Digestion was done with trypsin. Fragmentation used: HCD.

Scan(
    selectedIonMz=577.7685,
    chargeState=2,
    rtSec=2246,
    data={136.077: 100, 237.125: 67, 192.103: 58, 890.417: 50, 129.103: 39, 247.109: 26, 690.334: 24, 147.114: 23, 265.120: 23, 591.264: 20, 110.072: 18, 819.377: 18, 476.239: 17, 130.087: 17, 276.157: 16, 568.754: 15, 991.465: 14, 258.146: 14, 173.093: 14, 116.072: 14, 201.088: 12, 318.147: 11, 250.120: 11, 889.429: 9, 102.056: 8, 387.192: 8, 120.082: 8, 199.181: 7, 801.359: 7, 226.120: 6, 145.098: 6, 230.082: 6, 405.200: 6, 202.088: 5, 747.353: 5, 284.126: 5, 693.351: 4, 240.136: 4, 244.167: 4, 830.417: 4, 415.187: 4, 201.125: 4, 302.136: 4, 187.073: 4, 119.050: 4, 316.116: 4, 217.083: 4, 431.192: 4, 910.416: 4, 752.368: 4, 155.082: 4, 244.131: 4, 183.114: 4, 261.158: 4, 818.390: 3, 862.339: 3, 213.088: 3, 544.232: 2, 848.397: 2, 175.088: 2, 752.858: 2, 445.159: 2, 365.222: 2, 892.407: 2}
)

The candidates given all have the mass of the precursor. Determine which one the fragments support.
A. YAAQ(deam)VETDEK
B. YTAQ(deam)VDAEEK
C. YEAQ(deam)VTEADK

Answer: B (YTAQ(deam)VDAEEK). For the b and y ions, the match counts are 3 for A, 10 for B and 2 for C.

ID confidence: 99%
Fragment annotation: 102.056 -> Imm-E, 129.103 -> y1-H2O, 130.087 -> y1-NH3, 136.077 -> Imm-Y, 145.098 -> int. TA-CO, 147.114 -> y1, 155.082 -> int. TA-H2O, 173.093 -> int. TA, 187.073 -> int. DA, 201.088 -> int. AQ(deam), 237.125 -> a2, 247.109 -> b2-H2O, 258.146 -> y2-H2O, 265.120 -> b2, 276.157 -> y2, 284.126 -> int. TAQ(deam)-H2O, 302.136 -> int. TAQ(deam), 316.116 -> int. DAE, 318.147 -> b3-H2O, 387.192 -> y3-H2O, 405.200 -> y3, 415.187 -> int. AQ(deam)VD, 445.159 -> int. DAEE, 476.239 -> y4, 591.264 -> y5, 690.334 -> y6, 819.377 -> y7, 890.417 -> y8, 991.465 -> y9